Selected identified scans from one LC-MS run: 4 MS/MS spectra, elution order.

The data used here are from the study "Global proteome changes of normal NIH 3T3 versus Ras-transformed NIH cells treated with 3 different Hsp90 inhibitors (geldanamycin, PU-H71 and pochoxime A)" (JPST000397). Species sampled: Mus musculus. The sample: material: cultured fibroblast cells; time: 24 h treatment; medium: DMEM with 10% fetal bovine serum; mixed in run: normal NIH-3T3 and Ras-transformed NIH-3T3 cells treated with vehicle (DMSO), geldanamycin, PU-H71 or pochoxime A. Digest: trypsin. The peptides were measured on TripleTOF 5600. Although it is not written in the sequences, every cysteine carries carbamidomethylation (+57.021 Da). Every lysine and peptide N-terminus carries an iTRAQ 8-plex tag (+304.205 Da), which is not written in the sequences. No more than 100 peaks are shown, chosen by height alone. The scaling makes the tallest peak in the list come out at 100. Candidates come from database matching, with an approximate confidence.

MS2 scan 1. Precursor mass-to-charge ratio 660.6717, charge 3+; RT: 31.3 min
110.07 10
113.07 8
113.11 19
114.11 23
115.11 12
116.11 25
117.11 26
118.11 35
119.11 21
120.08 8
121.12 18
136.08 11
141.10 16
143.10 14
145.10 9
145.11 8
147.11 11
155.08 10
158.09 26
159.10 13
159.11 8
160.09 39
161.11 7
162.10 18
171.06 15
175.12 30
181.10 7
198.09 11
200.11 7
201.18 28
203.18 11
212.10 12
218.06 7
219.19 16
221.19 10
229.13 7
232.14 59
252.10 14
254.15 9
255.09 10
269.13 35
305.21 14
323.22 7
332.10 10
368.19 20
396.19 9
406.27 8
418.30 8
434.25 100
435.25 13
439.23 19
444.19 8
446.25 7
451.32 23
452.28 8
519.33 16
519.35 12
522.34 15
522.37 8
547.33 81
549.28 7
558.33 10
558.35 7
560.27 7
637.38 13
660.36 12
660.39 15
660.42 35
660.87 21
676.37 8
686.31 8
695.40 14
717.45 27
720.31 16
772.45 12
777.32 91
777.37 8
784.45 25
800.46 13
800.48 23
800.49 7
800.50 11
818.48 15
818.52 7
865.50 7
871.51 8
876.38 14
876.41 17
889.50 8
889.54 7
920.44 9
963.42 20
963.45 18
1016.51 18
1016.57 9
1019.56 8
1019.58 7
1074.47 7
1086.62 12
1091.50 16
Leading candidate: EILGTAQSVGCNVDGR (99%)
Chemical formula: C74[13C]7H138N25[15N]O29S | Organism: Mus musculus | Stretches of unproven order: L3-G4, N12-D14
Fragment annotation: 175.12 (y1); 232.14 (y2); 560.27 (y5); 720.31 (y6); 777.32 (y7); 876.41 (y8); 963.42 (y9); 1091.50 (y10); 434.25 (b1); 547.33 (b2); 717.45 (b4); 818.48 (b5); 889.54 (b6); 158.09 (y1-NH3); 1074.47 (y10-NH3); 800.48 (b5-H2O); 871.51 (b6-H2O); 1086.62 (b8-H2O); 519.35 (a2); 332.10 (GCN internal); 305.21 (tag ion); 113.11 (reporter ion); 114.11 (reporter ion); 115.11 (reporter ion); 116.11 (reporter ion); 117.11 (reporter ion); 118.11 (reporter ion); 119.11 (reporter ion); 121.12 (reporter ion); 435.25 (b1 isotope)

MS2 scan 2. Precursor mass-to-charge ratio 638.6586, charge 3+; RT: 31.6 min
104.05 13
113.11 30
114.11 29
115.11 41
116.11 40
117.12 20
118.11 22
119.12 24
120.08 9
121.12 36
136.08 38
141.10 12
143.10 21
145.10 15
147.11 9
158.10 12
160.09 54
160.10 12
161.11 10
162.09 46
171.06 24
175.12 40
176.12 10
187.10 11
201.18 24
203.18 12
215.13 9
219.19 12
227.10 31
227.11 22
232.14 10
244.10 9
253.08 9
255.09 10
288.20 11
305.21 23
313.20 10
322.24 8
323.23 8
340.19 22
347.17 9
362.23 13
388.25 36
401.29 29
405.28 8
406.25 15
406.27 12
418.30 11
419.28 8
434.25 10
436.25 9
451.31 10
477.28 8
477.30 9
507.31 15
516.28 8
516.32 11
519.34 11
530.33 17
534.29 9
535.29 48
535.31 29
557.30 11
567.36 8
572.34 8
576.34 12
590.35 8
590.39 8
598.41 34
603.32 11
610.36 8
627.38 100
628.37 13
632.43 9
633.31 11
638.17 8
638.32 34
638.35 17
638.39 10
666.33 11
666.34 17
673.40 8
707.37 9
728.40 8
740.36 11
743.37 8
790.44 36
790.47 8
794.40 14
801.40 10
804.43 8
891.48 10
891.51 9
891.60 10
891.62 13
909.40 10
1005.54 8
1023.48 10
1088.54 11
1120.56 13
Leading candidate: TEMQDNTYPEILR (99%)
Chemical formula: C75[13C]7H132N21[15N]O28S | Organism: Mus musculus | Stretches of unproven order: none
Fragment annotation: 175.12 (y1); 288.20 (y2); 401.29 (y3); 530.33 (y4); 627.38 (y5); 790.44 (y6); 891.51 (y7); 1005.54 (y8); 1120.56 (y9); 406.27 (b1); 535.31 (b2); 666.34 (b3); 794.40 (b4); 1023.48 (b6); 158.10 (y1-NH3); 610.36 (y5-NH3); 507.31 (a2); 340.19 (PEI internal); 104.05 (immonium M); 136.08 (immonium Y); 305.21 (tag ion); 113.11 (reporter ion); 114.11 (reporter ion); 115.11 (reporter ion); 116.11 (reporter ion); 117.12 (reporter ion); 118.11 (reporter ion); 119.12 (reporter ion); 121.12 (reporter ion)

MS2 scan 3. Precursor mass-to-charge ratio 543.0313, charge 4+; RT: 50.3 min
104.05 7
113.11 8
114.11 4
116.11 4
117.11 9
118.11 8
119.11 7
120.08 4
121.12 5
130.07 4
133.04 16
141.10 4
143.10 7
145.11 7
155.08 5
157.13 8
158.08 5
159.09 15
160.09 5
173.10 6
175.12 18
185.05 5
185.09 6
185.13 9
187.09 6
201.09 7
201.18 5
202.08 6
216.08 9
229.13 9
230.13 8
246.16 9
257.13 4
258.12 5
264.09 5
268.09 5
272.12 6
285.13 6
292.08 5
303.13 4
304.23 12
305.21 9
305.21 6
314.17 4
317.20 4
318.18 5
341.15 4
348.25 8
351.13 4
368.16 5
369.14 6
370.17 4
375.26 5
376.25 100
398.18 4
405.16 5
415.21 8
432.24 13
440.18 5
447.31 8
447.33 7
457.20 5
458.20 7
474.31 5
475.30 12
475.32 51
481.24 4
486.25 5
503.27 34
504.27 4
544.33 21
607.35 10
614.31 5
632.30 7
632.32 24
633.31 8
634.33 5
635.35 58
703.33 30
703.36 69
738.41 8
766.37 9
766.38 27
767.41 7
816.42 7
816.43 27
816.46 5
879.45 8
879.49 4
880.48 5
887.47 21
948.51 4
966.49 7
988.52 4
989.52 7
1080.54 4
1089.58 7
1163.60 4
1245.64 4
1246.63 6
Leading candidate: AVCMLSNTTAIAEAWAR (99%)
Chemical formula: C86[13C]7H153N26[15N]O28S2 | Stretches of unproven order: L5-S6
Fragment annotation: 175.12 (y1); 246.16 (y2); 432.24 (y3); 503.27 (y4); 632.32 (y5); 703.36 (y6); 816.43 (y7); 887.47 (y8); 988.52 (y9); 1089.58 (y10); 376.25 (b1); 475.32 (b2); 635.35 (b3); 766.38 (b4); 966.49 (b6); 1080.54 (b7); 229.13 (y2-NH3); 415.21 (y3-NH3); 486.25 (y4-NH3); 614.31 (y5-H2O); 948.51 (b6-H2O); 1163.60 (b8-H2O); 348.25 (a1); 447.33 (a2); 607.35 (a3); 157.13 (AI-CO internal); 185.13 (AI internal); 201.09 (AE internal); 202.08 (SN internal); 272.12 (AEA internal); 292.08 (CM internal); 314.17 (IAE internal); 405.16 (CML internal); 104.05 (immonium M); 133.04 (immonium C(cam)); 159.09 (immonium W); 305.21 (tag ion); 113.11 (reporter ion); 114.11 (reporter ion); 116.11 (reporter ion); 117.11 (reporter ion); 118.11 (reporter ion); 119.11 (reporter ion); 121.12 (reporter ion)

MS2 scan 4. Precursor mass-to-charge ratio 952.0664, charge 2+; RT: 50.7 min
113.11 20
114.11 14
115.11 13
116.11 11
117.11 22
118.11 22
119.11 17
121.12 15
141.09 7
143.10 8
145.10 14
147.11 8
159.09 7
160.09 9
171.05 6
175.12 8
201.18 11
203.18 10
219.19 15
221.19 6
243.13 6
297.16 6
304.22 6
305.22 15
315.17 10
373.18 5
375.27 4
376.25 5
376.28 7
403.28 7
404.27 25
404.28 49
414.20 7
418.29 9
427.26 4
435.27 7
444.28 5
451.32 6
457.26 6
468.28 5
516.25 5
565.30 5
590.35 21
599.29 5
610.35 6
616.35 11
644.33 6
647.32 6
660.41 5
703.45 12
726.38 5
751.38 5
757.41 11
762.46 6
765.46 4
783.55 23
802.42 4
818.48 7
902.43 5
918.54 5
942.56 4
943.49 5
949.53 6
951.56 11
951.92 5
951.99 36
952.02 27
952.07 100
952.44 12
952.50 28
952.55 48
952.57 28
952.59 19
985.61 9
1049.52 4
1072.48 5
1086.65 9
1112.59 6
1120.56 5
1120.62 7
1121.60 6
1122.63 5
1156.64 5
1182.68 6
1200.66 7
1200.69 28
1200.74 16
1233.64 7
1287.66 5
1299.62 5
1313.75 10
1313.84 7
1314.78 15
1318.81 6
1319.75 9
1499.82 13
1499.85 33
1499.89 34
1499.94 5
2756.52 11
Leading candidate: VWINTSDIILVGLR (99%)
Chemical formula: C81[13C]7H147N22[15N]O23 | Stretches of unproven order: S6-D7, I8-L13
Fragment annotation: 175.12 (y1); 783.55 (y7); 985.61 (y9); 1086.65 (y10); 1200.69 (y11); 1313.75 (y12); 1499.85 (y13); 404.28 (b1); 590.35 (b2); 703.45 (b3); 918.54 (b5); 1120.62 (b7); 427.26 (y4-NH3); 1182.68 (y11-H2O); 376.28 (a1); 952.07 (prec(2+)); 159.09 (immonium W); 113.11 (reporter ion); 114.11 (reporter ion); 115.11 (reporter ion); 116.11 (reporter ion); 117.11 (reporter ion); 118.11 (reporter ion); 119.11 (reporter ion); 121.12 (reporter ion)